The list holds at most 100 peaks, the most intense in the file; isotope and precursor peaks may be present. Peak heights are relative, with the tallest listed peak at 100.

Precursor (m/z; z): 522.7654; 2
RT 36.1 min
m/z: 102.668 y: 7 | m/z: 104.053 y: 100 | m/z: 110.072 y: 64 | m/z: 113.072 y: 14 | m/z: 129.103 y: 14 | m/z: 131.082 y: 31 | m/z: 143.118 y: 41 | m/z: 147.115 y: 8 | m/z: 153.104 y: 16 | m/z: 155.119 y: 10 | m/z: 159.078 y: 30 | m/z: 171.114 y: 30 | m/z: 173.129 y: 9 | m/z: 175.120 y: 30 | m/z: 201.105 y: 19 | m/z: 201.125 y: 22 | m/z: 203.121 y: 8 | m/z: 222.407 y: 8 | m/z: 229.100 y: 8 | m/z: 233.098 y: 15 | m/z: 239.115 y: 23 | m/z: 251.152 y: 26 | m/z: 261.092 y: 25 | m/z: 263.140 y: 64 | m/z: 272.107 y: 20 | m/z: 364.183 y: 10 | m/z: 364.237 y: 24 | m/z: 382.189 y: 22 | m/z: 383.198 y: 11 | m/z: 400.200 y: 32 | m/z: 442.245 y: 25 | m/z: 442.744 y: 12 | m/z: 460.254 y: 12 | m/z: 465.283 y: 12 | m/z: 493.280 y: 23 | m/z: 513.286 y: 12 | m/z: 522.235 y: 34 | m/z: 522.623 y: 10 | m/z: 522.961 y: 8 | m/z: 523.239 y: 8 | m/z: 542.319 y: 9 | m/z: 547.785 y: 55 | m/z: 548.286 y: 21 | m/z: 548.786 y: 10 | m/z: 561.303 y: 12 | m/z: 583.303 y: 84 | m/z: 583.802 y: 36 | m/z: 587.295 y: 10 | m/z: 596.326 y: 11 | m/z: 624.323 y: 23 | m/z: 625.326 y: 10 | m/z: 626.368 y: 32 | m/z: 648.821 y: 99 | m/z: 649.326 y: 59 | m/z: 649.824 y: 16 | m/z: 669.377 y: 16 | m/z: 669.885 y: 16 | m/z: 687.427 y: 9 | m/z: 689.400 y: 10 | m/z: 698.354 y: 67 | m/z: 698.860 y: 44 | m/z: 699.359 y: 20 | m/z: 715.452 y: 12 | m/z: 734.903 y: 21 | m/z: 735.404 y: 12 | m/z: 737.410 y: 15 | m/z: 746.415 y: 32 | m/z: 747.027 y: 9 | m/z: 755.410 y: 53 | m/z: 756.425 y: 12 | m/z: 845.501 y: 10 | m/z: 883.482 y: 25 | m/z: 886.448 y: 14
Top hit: GTMELLHPF, 0.99
Mass error: +5.0 ppm
Matched intensity: 30%
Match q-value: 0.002
Protein: Valine--tRNA ligase (valS, A0A1M6FKP0)
Precursor neutral mass: 1043.516 Da
Termini: one end was not made by the enzyme
Annotated peaks: 263.140 = y2 | 400.200 = y3 | 513.286 = y4 | 626.368 = y5 | 755.410 = y6 | 886.448 = y7 | 159.078 = b2 | 382.189 = y3-H2O | 737.410 = y6-H2O | 272.107 = b3-H2O | 131.082 = a2 | 364.237 = internal-LLH | 493.280 = internal-ELLH | 104.053 = imm. M | 110.072 = imm. H

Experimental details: Species of origin: Desulfofundulus sp. TPOSR. Conditions of this sample: strain: TPOSR (DSM 110707); genome: GCF_011393055.1; material: cells; treatment: lactate (20 mM) as electron donor; time: mid-exponential phase. The enzyme used for digestion was trypsin. Fragmentation was carried out by HCD, with Orbitrap Exploris 480 as the instrument.